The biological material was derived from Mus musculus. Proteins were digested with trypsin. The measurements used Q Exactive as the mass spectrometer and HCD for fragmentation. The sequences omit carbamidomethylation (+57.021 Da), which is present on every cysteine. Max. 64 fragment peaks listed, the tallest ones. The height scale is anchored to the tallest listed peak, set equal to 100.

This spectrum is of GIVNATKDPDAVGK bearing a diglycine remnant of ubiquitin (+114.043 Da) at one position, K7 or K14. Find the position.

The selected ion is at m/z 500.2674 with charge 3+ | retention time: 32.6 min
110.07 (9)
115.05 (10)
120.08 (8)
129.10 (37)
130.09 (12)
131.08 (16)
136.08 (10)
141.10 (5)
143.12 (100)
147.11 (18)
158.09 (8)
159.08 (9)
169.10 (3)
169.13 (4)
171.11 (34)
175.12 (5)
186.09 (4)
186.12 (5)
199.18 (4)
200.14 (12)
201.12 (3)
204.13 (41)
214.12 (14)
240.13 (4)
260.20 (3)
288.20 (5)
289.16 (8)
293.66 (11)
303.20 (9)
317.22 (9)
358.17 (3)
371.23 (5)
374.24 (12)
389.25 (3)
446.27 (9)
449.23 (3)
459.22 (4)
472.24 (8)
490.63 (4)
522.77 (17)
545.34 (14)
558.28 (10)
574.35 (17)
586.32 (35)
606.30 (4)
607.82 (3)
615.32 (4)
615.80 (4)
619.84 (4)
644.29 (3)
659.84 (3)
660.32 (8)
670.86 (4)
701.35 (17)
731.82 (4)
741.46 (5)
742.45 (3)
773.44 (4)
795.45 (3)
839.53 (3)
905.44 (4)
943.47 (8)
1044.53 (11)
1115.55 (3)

The fragment evidence, y1 at 147.11, y2 at 204.13 and y6 at 586.32, agrees with K7 but not with K14. Result: site K7, GIVNATK[GG]DPDAVGK.

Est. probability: 0.99
What each peak is:
y1-H2O	129.10
y1-NH3	130.09
a2	143.12
y1	147.11
internal NA-CO	158.09
b2	171.11
internal NA	186.09
y2-H2O	186.12
y2	204.13
internal VN	214.12
y6^2	293.66
y3	303.20
internal K[GG]D	358.17
y4	374.24
internal TK[GG]D	459.22
y8^2	472.24
y9^2	522.77
y10^2	558.28
y6	586.32
y11-H2O^2	606.30
y11^2	615.32
y7	701.35
y8	943.47
y9	1044.53
y10	1115.55